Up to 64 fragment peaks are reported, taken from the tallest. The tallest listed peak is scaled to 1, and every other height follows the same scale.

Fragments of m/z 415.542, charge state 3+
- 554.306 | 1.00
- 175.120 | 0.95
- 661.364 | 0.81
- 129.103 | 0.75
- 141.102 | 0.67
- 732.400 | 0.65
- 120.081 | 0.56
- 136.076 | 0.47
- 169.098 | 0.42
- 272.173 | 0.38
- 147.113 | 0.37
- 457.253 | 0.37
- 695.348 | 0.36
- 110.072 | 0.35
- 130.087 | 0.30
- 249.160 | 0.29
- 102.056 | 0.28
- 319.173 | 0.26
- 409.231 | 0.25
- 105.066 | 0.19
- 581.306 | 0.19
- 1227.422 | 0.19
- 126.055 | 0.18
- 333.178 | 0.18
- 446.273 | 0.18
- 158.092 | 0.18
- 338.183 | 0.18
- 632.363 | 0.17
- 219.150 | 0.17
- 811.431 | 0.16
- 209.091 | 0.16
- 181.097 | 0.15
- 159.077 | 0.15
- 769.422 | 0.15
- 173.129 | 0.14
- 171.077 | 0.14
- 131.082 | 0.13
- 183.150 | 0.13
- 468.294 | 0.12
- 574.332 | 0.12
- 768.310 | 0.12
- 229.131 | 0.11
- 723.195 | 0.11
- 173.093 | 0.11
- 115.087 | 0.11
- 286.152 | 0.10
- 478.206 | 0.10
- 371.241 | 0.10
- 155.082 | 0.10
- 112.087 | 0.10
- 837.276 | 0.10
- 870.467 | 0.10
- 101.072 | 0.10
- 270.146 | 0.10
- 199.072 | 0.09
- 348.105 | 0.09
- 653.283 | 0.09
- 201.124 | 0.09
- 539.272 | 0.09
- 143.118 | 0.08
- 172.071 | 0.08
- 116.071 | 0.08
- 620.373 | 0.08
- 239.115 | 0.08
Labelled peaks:
147.113 → y1
333.178 → y3
632.363 → y6
769.422 → y7
870.467 → y8
129.103 → y1-H2O
130.087 → y1-NH3
199.072 → b2-H2O
102.056 → a1
110.072 → immonium H
Top candidate: ESSATHSLVGEK
Probability correct: 90%
Close rivals: none close
Mods: none
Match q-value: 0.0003
Protein's organism: Homo sapiens
Precursor neutral mass: 1243.604 Da
Order not fixed by the main ion series: E1-A4, S7-V9, G10-E11

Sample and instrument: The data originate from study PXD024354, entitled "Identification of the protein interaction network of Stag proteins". Sample source (organism): Homo sapiens. Sample details: strain: HCT116 RAD21-mAID-mClover OsTIR1; material: chromatin-bound protein immunoprecipitate. Protease for the digest: trypsin. Spectrometer: Q Exactive. The peak lists were processed by MaxQuant, which moves fragments of known charge to their 1+ m/z.